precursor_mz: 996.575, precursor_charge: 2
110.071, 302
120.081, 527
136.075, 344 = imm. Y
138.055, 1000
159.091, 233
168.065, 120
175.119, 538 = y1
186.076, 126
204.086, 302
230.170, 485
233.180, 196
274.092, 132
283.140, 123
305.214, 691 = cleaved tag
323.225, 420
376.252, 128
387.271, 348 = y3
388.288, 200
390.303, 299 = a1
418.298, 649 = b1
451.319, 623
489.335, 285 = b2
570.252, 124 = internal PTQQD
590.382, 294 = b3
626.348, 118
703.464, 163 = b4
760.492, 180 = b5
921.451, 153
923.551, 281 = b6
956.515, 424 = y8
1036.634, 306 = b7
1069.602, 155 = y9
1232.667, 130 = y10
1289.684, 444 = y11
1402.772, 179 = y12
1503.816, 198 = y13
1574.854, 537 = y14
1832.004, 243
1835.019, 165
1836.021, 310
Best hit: (+304.21)-IATLGYLPTQQDVLR
Confidence: 99%
PTMs: a TMTpro tag on the N-terminus
Elemental formula: C84[13C]7H151N21[15N]2O26
Calculated mass: 1991.1376 Da
Intensity explained: 53%
Backbone bonds with an ion: 9 of 14
Neutral mass: 1991.135 Da
Residues the ladder does not order: P8-D12, V13-L14

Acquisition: Species: Homo sapiens. enzyme=trypsin. Fragment spectra were generated by HCD and measured on Orbitrap Exploris 480.